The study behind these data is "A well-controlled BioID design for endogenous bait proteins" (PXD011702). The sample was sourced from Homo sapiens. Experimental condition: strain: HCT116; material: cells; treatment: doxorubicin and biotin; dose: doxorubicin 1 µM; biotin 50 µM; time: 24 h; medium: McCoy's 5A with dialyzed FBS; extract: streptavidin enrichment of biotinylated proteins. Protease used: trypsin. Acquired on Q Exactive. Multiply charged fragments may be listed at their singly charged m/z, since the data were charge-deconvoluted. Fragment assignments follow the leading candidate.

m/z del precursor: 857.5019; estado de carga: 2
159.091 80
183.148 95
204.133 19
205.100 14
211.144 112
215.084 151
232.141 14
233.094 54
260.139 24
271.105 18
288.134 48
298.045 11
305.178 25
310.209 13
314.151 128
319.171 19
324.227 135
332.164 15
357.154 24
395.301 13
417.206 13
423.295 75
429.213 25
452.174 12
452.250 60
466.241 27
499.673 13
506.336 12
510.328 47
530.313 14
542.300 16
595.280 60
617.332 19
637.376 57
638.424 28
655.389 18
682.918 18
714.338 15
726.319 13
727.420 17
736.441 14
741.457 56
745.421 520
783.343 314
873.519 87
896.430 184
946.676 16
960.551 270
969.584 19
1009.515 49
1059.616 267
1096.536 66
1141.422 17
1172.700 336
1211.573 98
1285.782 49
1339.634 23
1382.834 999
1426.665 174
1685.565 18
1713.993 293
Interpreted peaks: [(204.133, "y2 +GK"), (305.178, "y3 +T"), (452.250, "y4 +F"), (745.421, "y7 +PPV"), (873.519, "y8 +K"), (960.551, "y9 +S"), (1059.616, "y10 +V"), (530.313, "y10 2+"), (1172.700, "y11 +L"), (1285.782, "y12 +I"), (1382.834, "y13 +P"), (741.457, "y14 2+ +V"), (233.094, "b2 +MT"), (332.164, "b3 +V"), (429.213, "b4 +P"), (542.300, "b5 +I"), (655.389, "b6 +L"), (969.584, "b9 +VSK"), (727.420, "y7-H2O"), (682.918, "y13-H2O 2+"), (215.084, "b2-H2O"), (314.151, "b3-H2O"), (637.376, "b6-H2O"), (736.441, "b7-H2O"), (205.100, "a2"), (1713.993, "prec"), (183.148, "internal-PI-CO"), (211.144, "internal-PI"), (310.209, "internal-VPI"), (324.227, "internal-PIL"), (423.295, "internal-VPIL"), (510.328, "internal-PILVS"), (638.424, "internal-PILVSK")]
Possible peptides:
1. MTVPILVSKPPVFTGK	very high, 99%
Elemental formula: C81H136N18O20S
Precursor error: -0.4 ppm
Bond coverage: 11 of 15
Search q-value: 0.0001
Protein match: Lipoamide acyltransferase component of branched-chain alpha-keto acid dehydrogenase complex, mitochondrial (DBT, P11182)
Taxon: Homo sapiens
Neutral mass: 1712.989 Da